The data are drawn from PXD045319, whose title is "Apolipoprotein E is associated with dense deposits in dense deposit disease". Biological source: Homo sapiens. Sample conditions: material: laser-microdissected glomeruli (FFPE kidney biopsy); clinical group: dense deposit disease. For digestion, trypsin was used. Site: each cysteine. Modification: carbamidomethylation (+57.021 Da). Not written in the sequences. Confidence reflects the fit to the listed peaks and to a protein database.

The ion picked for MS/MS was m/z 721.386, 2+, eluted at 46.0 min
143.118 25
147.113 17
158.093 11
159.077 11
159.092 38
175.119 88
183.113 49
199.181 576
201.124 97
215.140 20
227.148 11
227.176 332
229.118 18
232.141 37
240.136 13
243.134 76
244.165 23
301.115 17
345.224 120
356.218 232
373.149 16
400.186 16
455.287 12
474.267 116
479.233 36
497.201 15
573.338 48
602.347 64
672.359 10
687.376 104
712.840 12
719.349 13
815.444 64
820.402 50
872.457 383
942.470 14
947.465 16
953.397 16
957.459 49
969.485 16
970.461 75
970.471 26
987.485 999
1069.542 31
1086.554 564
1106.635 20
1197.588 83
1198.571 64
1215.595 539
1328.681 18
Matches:
  LIEVN[+0.9840]GQNVEGLR 0.99
Monoisotopic mass: 1440.7573 Da; Matched intensity: 88%; Bond coverage: 11 of 12; From protein: Na(+)/H(+) exchange regulatory cofactor NHE-RF2 (NHERF2, Q15599); Position in protein: 196-208; Protein's organism: Homo sapiens
Peak assignments: y1-NH3 (158.093); y1 (175.119); a2 (199.181); int. EV-CO (201.124); int. IE-CO (215.140); b2 (227.176); int. EV (229.118); int. IE (243.134); int. N[+0.9840]GQ (301.115); y3 (345.224); b3 (356.218); b4 (455.287); y4 (474.267); y5 (573.338); y6 (687.376); y7 (815.444); y8 (872.457); y9-NH3 (970.461); y9 (987.485); y10 (1086.554); y11-H2O (1197.588); y11-NH3 (1198.571); y11 (1215.595); y12 (1328.681)